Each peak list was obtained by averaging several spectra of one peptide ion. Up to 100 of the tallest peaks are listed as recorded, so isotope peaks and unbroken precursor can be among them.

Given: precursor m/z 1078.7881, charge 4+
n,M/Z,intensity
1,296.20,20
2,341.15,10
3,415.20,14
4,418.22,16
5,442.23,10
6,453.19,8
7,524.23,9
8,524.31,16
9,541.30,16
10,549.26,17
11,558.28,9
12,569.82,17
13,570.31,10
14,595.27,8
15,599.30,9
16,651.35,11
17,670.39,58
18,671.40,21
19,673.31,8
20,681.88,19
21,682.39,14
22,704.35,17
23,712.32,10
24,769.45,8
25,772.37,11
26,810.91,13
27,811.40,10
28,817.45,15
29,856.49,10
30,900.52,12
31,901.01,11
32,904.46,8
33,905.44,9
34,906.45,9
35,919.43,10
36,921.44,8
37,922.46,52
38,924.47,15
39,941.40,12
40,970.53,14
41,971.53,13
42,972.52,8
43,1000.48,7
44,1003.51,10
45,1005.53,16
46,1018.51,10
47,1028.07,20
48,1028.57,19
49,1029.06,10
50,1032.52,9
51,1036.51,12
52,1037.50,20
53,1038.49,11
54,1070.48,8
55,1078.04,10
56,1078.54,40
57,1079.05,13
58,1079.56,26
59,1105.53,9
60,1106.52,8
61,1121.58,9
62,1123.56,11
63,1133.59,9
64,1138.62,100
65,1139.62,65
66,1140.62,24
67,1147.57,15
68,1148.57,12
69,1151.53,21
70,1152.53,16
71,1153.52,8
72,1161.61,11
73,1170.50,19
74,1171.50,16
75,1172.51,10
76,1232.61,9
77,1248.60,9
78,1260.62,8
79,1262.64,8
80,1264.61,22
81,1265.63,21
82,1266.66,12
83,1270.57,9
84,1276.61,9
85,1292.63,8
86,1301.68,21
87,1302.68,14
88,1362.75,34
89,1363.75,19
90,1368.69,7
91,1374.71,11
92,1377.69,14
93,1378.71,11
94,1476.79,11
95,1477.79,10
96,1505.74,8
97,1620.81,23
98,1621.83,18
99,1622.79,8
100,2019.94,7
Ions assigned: {"418.22": "y3", "549.26": "y4", "712.32": "y5", "922.46": "y7", "1037.50": "y8", "1151.53": "y9", "1264.61": "y10", "1377.69": "y11", "1505.74": "y12", "1000.48": "y36^4", "1036.51": "b10", "1123.56": "b11", "296.20": "b3-18", "1018.51": "b10-18", "1105.53": "b11-18", "524.31": "int PVVLD", "1038.49": "y8 13C", "1106.52": "b11-18 13C", "1152.53": "y9 13C", "1153.52": "y9 13C2", "1265.63": "y10 13C", "1378.71": "y11 13C"}
Candidates:
1. LSLYTAC[Carbamidomethyl]GGISPAYTLPVVLDVGTN[Deamidated]N[Deamidated]QQLLNDPLYMGWR: 90%
Elemental formula: C194H299N47O60S2; Theoretical neutral mass: 4311.1232 Da; Intensity explained: 22%; Protein: NAD-dependent malic enzyme (maeA, P26616); Residues: 176-214; Order not shown by the fragments: L1-L3, Y4-I10, P12-Q27, P33-L34, G37-R39

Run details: Sample: Escherichia coli. For these spectra the fragmentation method was HCD.